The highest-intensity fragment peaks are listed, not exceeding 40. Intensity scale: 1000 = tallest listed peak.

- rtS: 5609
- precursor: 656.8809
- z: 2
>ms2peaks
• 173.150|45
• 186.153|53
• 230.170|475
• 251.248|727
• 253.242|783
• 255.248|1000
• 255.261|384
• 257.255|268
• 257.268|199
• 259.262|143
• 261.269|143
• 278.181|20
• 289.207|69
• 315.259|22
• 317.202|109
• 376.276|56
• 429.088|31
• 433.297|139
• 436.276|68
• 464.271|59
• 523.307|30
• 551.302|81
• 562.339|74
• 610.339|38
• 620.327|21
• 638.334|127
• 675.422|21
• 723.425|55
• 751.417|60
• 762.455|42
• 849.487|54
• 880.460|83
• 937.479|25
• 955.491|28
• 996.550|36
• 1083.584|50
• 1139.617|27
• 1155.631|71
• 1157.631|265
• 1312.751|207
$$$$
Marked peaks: 230.170 [whole tag], 289.207 [a1], 317.202 [b1], 376.276 [y1], 433.297 [y2], 436.276 [a2], 464.271 [b2], 523.307 [a3], 551.302 [b3], 562.339 [y3], 610.339 [a4], 620.327 [b4-H2O], 638.334 [b4], 675.422 [y4], 723.425 [a5], 751.417 [b5], 762.455 [y5], 849.487 [y6], 880.460 [b6], 937.479 [b7], 996.550 [y7], 1312.751 [p]
Peptide matches:
* [TMT6plex]-SFSSLEGK[TMT6plex], probability 99%
Chemical formula: C53[13C]8H99N11[15N]2O18 | Share of listed intensity explained: 31% | Backbone bonds with an ion: 7 of 7 | Protein: Cytochrome P450 1A (A0A3Q2CQH2) | Position in protein: 149-156 | Species: Cyprinodon variegatus | Precursor neutral mass: 1311.747 Da | Residues the ladder does not order: none

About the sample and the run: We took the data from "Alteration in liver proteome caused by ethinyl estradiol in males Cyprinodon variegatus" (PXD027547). The origin of the sample is Cyprinodon variegatus. Recorded for this sample: run type: fraction series; material: liver; sex: male; TMT mix: 5 ethinyl estradiol 100 ng/L pools and 5 solvent control (DMSO) pools; time: 7 days exposure. Protease for the digest: trypsin. Note that the instrument was LTQ Orbitrap Elite.